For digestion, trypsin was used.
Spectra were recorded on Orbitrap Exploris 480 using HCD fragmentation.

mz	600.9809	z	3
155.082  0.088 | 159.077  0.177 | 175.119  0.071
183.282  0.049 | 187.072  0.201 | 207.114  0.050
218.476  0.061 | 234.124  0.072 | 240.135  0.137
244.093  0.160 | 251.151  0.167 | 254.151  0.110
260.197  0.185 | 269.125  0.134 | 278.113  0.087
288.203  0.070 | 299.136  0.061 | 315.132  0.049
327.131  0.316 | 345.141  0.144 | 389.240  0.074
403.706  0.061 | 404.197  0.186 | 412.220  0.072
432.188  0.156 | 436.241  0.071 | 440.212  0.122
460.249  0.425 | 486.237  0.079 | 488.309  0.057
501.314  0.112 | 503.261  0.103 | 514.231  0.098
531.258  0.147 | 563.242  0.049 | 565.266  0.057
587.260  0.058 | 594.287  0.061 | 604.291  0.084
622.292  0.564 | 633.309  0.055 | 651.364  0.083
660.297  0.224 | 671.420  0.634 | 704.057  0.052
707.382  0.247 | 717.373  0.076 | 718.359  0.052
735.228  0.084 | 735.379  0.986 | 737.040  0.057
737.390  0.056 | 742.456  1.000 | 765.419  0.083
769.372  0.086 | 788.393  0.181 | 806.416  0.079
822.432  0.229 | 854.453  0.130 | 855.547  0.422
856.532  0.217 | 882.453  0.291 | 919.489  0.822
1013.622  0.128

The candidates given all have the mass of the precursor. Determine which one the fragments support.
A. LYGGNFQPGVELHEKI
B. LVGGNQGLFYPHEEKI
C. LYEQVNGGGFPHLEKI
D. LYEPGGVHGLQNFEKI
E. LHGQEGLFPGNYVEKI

Final answer: E, LHGQEGLFPGNYVEKI.

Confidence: 99%
Matched peaks: b2 at 251.151, y2 at 260.197, PGN internal at 269.125, GQE internal at 315.132, y3 at 389.240, PGNY internal at 432.188, y8^2+ at 460.249, y4 at 488.309, PGNYV internal at 531.258, b5 at 565.266, b6-H2O at 604.291, b6 at 622.292, y5 at 651.364, PGNYVE internal at 660.297, a7 at 707.382, b7-H2O at 717.373, b7-NH3 at 718.359, b7 at 735.379, y6 at 765.419, y7 at 822.432, a8 at 854.453, b8 at 882.453, y8 at 919.489